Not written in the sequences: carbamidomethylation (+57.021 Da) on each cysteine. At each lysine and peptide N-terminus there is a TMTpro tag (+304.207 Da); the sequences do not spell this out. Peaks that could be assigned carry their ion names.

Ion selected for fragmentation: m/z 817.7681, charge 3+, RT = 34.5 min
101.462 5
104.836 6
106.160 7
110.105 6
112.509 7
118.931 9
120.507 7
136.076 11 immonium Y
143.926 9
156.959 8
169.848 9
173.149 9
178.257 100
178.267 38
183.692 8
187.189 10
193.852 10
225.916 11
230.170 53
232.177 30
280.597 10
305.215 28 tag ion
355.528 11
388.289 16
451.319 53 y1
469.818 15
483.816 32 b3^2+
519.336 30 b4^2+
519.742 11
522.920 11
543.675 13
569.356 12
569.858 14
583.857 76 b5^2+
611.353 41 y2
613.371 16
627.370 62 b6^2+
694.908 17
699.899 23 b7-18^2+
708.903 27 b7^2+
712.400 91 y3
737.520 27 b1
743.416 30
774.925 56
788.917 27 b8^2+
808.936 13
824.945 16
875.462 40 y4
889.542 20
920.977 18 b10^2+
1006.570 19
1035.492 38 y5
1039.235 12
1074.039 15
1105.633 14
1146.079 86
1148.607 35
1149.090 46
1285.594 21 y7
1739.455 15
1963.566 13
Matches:
1) KTQAESYCYTCK, high, 99%
Modifications: only the fixed ones; Formula: C88[13C]21H174N20[15N]6O32S2; Monoisotopic mass: 2450.2756 Da; Precursor mass error: +2.8 ppm; Intensity explained: 42%; Bonds covered: 10 of 11; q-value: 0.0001; Precursor neutral mass: 2450.282 Da

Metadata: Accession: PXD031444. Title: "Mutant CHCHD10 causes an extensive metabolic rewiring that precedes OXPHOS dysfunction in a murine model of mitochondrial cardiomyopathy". Species sampled: Mus musculus. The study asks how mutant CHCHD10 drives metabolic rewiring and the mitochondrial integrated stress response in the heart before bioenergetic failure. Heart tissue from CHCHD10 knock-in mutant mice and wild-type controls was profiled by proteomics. The sample: material: heart. Proteins were cut into peptides with trypsin. Measured on Orbitrap Fusion Lumos (HCD).